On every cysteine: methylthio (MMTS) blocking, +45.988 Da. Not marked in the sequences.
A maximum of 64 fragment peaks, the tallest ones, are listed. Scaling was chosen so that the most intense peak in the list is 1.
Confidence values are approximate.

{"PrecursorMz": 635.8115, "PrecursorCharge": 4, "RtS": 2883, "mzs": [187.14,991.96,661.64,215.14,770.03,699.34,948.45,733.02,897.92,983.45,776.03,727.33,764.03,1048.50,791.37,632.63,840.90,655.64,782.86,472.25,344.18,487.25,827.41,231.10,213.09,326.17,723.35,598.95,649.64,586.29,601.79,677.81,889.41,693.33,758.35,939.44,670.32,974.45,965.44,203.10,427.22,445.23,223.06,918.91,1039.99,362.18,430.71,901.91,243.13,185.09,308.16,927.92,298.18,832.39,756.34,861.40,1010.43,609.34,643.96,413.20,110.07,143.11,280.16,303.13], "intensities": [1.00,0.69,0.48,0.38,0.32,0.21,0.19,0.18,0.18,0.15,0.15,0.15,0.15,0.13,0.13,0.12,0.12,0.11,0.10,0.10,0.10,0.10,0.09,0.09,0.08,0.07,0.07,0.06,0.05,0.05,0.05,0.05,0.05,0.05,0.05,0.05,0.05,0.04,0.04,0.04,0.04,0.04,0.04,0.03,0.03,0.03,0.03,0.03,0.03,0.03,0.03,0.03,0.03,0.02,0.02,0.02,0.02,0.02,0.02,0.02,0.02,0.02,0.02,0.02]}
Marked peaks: {"y4": 472.25, "y5 +N": 586.29, "y6 +H": 723.35, "y6++": 362.18, "y7++ +H": 430.71, "y8++ +L": 487.25, "y11++ +HND": 670.32, "y12++ +N": 727.33, "y13++ +Q": 791.37, "y15++ +NV": 897.92, "y15+++": 598.95, "y16++ +T": 948.45, "y16+++": 632.63, "y17++ +S": 991.96, "y17+++": 661.64, "y18++ +I": 1048.50, "y18+++": 699.34, "y19+++ +T": 733.02, "y20+++ +E": 776.03, "b2 +TL": 215.14, "b3 +E": 344.18, "b4 +T": 445.23, "y13-NH3++": 782.86, "y15-NH3++": 889.41, "y16-H2O++": 939.44, "y17-NH3++": 983.45, "y18-NH3++": 1039.99, "b3-H2O": 326.17, "b4-H2O": 427.22, "a2": 187.14, "internal-ET-CO": 203.10, "internal-ET-H2O": 213.09, "internal-ET": 231.10, "internal-LE": 243.13, "internal-STN": 303.13, "imm H": 110.07}
ID: TLETISTNVQNHNDLHHNPNNK
Match confidence: 99%
Other possibilities: nothing close
Modifications: none
Elemental formula: C105H166N36O38
Calculated monoisotopic mass: 2539.2164 Da
Precursor error: +0.2 ppm
Matched intensity: 78%
Cleavages seen: 14 of 21
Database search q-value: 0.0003
Protein: RAP domain-containing protein (POCTA_138.1.T0120374, A0A8S1SNH2)
Protein positions: 364-385
Observed mass: 2539.217 Da
Residues the ladder does not order: T1-L2, N8-V9, H12-D14, P19-K22

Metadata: Proteolysis: trypsin. Acquisition was done on LTQ Orbitrap Elite.